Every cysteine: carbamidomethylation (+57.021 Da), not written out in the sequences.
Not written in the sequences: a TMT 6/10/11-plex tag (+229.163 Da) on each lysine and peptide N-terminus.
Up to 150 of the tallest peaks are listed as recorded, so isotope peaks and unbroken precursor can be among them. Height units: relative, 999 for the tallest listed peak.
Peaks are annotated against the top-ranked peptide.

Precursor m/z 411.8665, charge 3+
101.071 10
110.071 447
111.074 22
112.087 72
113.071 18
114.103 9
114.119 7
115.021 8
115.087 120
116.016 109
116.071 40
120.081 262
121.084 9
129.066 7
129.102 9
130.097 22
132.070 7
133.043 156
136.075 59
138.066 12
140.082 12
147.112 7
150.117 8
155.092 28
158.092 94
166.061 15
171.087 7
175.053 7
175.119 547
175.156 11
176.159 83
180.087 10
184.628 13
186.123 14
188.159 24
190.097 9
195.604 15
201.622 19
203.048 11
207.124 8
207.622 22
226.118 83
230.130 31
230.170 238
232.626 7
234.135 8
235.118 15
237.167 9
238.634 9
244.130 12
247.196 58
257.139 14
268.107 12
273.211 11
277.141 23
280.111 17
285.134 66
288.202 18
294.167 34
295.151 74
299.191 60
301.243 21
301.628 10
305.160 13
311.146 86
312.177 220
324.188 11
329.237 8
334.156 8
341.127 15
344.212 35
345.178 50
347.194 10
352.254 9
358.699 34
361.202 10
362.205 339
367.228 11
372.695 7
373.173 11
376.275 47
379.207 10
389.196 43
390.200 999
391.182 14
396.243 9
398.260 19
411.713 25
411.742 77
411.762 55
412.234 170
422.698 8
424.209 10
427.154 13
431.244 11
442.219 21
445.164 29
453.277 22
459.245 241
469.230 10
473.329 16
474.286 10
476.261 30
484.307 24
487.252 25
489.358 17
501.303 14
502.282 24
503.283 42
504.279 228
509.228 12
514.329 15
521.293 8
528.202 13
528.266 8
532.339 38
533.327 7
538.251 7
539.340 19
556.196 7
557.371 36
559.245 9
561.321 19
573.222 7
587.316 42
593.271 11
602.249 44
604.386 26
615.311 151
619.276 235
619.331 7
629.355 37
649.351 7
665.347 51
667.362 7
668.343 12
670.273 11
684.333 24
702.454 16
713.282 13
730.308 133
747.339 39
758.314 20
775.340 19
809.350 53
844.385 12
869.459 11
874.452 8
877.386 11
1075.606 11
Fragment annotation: b1 390.20; y1 175.12; H immonium 110.07; a1 362.21; F immonium 120.08; y3 459.25; intact tag 230.17; y4 619.28; y2 312.18; C(cam) immonium 133.04; b3 615.31; y5-NH3 730.31; y1-NH3 158.09; PQ internal 226.12; y2-NH3 295.15; R-NH3 immonium 112.09; FH internal 285.13; y4-NH3 602.25; a3 587.32; y5 747.34; y2-H2O 294.17; y3++ 230.13; CFH internal 445.16; b2 487.25; H immonium isotope 111.07; y3-NH3 442.22; b4-NH3 758.31; b4 775.34; FH-CO internal 257.14; y6 844.39; PQCFH internal 670.27; Q immonium 101.07; y4-NH3++ 301.63; F immonium isotope 121.08; y6++ 422.70; QCFH internal 573.22
Top candidate: CPQCFHR
Confidence in the match: confident
Alternative assignments: -
Calculated mass: 1232.5746 Da
Precursor mass error: +2.5 ppm
Explained intensity: 63%
Bond coverage: 6 of 6
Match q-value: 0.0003
From protein: Gamma-butyrobetaine hydroxylase-like N-terminal domain-containing protein (NEMVEDRAFT_v1g170739, A7SHP3)
Location: 73-79
Taxon: Nematostella vectensis
Order not fixed by the main ion series: none

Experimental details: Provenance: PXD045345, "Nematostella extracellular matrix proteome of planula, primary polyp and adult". Sample organism: Nematostella vectensis. Recorded for this sample: material: decellularized mesoglea (extracellular matrix). Proteolysis: trypsin. The data come from Q Exactive.